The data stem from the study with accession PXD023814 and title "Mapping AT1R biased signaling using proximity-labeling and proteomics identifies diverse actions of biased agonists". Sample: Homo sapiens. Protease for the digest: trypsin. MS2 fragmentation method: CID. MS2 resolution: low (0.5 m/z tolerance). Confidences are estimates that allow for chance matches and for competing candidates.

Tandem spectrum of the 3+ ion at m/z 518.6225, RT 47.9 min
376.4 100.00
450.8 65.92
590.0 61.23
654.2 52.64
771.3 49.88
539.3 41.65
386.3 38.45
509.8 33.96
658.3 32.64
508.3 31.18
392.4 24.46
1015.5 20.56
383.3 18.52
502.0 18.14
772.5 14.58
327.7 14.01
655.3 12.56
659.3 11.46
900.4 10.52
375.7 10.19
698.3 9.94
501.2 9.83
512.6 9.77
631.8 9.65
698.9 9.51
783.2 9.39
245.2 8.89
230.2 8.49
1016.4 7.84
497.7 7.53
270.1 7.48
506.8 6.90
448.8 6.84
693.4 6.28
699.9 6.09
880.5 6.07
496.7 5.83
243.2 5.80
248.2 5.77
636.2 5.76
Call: (tmt)-LDEALEDYK(tmt)
ID confidence: almost certain
Mods: a TMT 6/10/11-plex tag on the N-terminus and a TMT 6/10/11-plex tag on K9
Monoisotopic mass: 1552.8390 Da
Precursor error: +4.3 ppm
Matched intensity: 67%
Cleavages seen: 5 of 8
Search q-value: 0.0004
Organism: Homo sapiens
Neutral mass: 1552.846 Da
Order taken from the database: L1-A4
Ions assigned: {"y2^2": 270.1, "y3^2": 327.7, "y4-H2O^2": 383.3, "b5^2": 386.3, "y4^2": 392.4, "y5^2": 448.8, "b6^2": 450.8, "b7^2": 508.3, "precursor-H2O^3": 512.6, "y2": 539.3, "b8^2": 590.0, "y3-H2O": 636.2, "y3": 654.2, "y3 isotope": 655.3, "b4": 658.3, "b4 isotope": 659.3, "b5": 771.3, "b5 isotope": 772.5, "y4": 783.2, "b6": 900.4, "b7": 1015.5, "b7 isotope": 1016.4}